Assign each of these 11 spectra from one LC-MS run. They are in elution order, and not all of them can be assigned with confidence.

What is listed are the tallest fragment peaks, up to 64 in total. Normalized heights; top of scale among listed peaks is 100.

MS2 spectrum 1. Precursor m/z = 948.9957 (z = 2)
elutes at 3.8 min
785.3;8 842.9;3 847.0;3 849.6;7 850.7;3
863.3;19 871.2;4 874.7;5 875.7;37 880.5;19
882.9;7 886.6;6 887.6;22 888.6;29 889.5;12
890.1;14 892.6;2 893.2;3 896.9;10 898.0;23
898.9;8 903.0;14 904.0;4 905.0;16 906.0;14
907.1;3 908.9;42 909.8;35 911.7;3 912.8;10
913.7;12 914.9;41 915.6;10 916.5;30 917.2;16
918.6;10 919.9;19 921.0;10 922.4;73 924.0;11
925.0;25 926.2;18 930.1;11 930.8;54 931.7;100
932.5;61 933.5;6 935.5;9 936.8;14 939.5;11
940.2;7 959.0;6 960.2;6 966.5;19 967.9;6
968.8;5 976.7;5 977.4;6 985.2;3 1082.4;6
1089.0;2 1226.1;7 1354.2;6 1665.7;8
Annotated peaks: none
Best candidate: none found

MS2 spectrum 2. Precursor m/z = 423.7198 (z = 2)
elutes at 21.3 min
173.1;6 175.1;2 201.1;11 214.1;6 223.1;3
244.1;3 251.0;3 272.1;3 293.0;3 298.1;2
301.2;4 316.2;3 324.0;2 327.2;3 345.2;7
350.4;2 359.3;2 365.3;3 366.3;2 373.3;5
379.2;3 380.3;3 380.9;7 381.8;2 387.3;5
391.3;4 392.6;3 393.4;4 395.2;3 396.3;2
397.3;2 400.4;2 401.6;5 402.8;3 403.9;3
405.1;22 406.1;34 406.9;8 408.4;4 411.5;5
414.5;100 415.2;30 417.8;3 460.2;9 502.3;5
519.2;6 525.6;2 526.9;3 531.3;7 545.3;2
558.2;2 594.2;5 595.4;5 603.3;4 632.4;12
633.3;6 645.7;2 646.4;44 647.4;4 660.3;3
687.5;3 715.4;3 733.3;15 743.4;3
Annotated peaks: y(1) (175.1); y(3) (345.2); y(4) (460.2); y(5) (531.3); y(6) (646.4); y(7) (733.3); b(2) (201.1); b(3) (316.2); b(4) (387.3); b(5) (502.3); y(3)-H2O (327.2); b(3)-H2O (298.1); a(2) (173.1); p-H2O++ (414.5); y(6) isotope (647.4)
Best candidate: LSDADGLR (95%)
Molecular formula: C34H59N11O14
Theoretical neutral mass: 845.4243 Da
Matched intensity: 46%
Bonds covered: 6 of 7
Protein's organism: Haloferax volcanii

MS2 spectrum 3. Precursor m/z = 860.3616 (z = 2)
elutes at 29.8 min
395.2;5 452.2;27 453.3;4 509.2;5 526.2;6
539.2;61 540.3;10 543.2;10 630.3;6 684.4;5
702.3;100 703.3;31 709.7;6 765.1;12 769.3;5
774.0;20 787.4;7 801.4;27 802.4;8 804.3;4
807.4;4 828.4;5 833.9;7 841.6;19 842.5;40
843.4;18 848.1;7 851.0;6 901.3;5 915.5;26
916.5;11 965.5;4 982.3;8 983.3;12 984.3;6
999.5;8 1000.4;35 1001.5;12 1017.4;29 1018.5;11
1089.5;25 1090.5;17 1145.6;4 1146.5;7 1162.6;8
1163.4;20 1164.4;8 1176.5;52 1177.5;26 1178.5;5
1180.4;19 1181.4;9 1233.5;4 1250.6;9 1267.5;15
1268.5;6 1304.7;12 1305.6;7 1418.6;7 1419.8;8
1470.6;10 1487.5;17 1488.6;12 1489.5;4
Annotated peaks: none
Best candidate: unassigned

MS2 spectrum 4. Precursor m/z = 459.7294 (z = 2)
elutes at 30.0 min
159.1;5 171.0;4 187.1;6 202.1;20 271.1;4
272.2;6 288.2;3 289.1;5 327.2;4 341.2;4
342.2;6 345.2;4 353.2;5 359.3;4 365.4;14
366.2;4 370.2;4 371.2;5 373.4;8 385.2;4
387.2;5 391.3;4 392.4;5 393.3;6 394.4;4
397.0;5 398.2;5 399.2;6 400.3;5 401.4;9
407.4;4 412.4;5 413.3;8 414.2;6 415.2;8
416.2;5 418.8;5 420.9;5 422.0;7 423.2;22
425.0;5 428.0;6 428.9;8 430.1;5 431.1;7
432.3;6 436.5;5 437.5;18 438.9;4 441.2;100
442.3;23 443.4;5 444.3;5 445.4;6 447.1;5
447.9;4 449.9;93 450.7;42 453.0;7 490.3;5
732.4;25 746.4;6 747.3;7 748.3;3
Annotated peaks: none
Best candidate: unidentified

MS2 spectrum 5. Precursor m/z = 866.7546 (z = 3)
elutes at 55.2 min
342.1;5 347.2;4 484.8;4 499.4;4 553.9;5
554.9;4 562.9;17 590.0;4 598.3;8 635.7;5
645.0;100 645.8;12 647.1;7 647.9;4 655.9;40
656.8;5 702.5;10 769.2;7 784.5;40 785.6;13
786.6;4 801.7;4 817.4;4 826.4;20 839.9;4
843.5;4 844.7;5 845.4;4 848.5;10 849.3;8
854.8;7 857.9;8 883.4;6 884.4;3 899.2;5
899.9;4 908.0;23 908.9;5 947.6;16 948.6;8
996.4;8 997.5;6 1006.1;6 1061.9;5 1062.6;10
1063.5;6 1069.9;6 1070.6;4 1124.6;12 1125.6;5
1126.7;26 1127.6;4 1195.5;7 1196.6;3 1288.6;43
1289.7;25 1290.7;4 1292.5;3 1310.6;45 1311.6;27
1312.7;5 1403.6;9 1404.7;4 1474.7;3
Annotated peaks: y(3) (347.2); y(7) (784.5); y(8) (947.6); y(9) (1062.6); y(11) (1288.6); y(11)++ (645.0); y(12) (1403.6); y(12)++ (702.5); y(13) (1474.7); b(8) (883.4); b(9) (996.4); b(10) (1124.6); b(10)++ (562.9); b(11) (1195.5); b(11)++ (598.3); b(12) (1310.6); b(12)++ (655.9); b(15)++ (826.4); b(16)++ (908.0); b(18)++ (1006.1); b(19)++ (1069.9); b(20)++ (1126.7); b(12)-H2O (1292.5); b(15)-H2O++ (817.4); y(7) isotope (785.6); b(8) isotope (884.4); y(8) isotope (948.6); b(9) isotope (997.5); y(9) isotope (1063.5); b(10) isotope (1125.6); b(11) isotope (1196.6); y(11) isotope (1289.7); b(12) isotope (1311.6); y(12) isotope (1404.7)
Best candidate: IAQHNM(+15.99)GDLQADPEDYPVQISLK (98%)
Molecular formula: C112H176N30O39S
Theoretical neutral mass: 2597.2432 Da
Matched intensity: 78%
Bonds covered: 11 of 22
Protein's organism: Haloferax volcanii

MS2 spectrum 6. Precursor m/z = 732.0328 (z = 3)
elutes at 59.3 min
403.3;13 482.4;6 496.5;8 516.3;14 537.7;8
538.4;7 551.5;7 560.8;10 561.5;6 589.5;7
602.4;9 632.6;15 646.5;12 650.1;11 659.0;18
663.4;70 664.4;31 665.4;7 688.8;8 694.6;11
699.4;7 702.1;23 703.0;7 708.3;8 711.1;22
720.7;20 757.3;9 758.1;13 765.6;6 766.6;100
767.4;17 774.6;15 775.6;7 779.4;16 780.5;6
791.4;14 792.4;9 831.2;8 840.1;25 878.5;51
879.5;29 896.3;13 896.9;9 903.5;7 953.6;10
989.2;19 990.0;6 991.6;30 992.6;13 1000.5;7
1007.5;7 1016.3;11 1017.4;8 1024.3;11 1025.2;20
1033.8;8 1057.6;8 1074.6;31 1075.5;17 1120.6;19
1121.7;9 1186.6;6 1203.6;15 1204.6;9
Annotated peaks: none
Best candidate: unknown

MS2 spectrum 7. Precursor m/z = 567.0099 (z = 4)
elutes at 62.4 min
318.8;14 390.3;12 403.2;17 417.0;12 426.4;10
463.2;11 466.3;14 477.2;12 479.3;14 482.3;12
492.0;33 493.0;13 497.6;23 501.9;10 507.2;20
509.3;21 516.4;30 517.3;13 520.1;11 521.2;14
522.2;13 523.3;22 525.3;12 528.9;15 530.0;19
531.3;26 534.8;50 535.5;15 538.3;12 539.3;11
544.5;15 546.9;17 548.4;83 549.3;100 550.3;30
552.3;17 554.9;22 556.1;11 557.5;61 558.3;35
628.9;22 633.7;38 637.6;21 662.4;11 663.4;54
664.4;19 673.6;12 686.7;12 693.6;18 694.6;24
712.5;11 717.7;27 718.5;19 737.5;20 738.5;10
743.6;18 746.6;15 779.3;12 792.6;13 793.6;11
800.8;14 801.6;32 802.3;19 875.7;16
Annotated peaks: none
Best candidate: no confident match

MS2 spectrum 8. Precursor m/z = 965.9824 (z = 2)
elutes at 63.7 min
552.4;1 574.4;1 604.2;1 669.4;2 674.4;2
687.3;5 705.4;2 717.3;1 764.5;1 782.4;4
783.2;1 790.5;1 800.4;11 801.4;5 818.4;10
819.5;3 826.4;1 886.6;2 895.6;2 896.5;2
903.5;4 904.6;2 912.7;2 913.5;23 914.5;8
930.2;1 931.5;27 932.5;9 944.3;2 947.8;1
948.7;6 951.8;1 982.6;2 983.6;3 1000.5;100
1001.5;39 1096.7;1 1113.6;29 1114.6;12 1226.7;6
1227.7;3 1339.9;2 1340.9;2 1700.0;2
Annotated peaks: y(6) (674.4); y(9) (1000.5); y(10) (1113.6); y(11) (1226.7); y(12) (1339.9); b(6) (705.4); b(7) (818.4); b(8) (931.5); y(9)-NH3 (983.6); b(6)-H2O (687.3); b(7)-H2O (800.4); b(8)-H2O (913.5); b(7) isotope (819.5); b(8)-H2O isotope (914.5); b(8) isotope (932.5); y(9) isotope (1001.5); y(10) isotope (1114.6); y(11) isotope (1227.7); y(12) isotope (1340.9)
Best candidate: TEMTELLLPNDTNNLGR (90%)
Molecular formula: C80H135N23O30S
Theoretical neutral mass: 1929.9466 Da
Matched intensity: 86%
Bonds covered: 5 of 16

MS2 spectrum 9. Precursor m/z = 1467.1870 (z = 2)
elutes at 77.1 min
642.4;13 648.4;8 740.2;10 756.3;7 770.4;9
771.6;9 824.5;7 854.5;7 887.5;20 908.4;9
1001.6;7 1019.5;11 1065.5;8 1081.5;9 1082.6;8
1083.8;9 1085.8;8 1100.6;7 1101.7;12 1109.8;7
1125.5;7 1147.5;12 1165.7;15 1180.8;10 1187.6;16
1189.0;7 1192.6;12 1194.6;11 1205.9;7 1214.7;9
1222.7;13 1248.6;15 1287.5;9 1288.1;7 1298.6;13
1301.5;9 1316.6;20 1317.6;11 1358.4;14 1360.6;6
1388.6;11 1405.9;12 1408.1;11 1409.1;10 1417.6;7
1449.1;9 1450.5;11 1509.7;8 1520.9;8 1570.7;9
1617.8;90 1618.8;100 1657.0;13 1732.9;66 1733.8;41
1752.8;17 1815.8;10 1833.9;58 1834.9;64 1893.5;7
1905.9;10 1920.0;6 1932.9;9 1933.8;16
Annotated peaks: y(5) (648.4); y(7) (908.4); y(11) (1405.9); y(12) (1520.9); y(13) (1617.8); y(14) (1732.9); y(15) (1833.9); y(16) (1932.9); b(8) (887.5); b(9) (1001.6); b(10) (1100.6); b(12) (1316.6); y(8)-NH3 (1019.5); y(9)-NH3 (1147.5); y(15)-H2O (1815.8); b(7)-H2O (770.4); b(12)-H2O (1298.6); b(16)-NH3 (1752.8); b(12) isotope (1317.6); y(13) isotope (1618.8); y(14) isotope (1733.8); y(15) isotope (1834.9)
Best candidate: ETEIDAEVNVTDPDQLQQFLDQEEK (90%)
Molecular formula: C124H193N31O51
Theoretical neutral mass: 2932.3462 Da
Matched intensity: 60%
Bonds covered: 9 of 24
Protein's organism: Haloferax volcanii

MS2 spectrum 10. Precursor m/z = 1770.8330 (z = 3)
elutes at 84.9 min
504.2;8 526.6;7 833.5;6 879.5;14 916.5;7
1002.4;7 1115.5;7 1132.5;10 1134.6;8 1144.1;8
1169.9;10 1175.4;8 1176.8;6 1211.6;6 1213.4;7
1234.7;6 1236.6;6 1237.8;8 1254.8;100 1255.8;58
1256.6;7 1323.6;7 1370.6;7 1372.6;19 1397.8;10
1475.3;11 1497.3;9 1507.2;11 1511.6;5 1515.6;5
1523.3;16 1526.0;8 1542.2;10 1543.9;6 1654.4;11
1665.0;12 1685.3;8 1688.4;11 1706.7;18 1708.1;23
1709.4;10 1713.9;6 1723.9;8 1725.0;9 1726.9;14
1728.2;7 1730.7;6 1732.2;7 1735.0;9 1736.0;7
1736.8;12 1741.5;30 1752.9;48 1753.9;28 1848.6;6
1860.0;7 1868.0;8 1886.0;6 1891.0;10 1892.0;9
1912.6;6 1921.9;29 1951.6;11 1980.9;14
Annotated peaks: none
Best candidate: no reliable match

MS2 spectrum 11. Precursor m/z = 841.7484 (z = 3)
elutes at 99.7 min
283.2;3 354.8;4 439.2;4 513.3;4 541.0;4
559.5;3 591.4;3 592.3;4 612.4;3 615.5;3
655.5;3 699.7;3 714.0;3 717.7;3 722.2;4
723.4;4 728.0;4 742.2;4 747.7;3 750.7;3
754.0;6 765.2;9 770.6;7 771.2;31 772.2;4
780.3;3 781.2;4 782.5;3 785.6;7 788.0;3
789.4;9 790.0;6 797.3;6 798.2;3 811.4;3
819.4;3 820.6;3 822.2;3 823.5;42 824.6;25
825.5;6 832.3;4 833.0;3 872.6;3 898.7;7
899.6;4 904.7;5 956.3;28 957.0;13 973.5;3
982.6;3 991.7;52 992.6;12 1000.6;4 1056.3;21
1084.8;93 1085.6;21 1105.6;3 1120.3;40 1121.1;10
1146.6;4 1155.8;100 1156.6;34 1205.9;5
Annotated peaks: none
Best candidate: unidentified

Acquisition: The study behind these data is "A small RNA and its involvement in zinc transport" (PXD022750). Sample organism: Haloferax volcanii. Cells lysed by sonication; cytosolic and membrane fractions separated by ultracentrifugation; 20 µg protein by 1D SDS-PAGE, 10 gel slices, in-gel trypsin digestion; C18 nano-LC (EASY-nLC II), 86 min gradient, LTQ Orbitrap Velos Pro, label-free. The peptides come from proteins digested with trypsin. Instrument used: LTQ Orbitrap Velos. Fragmentation used: CID. Fragment m/z values are accurate only to about 0.5.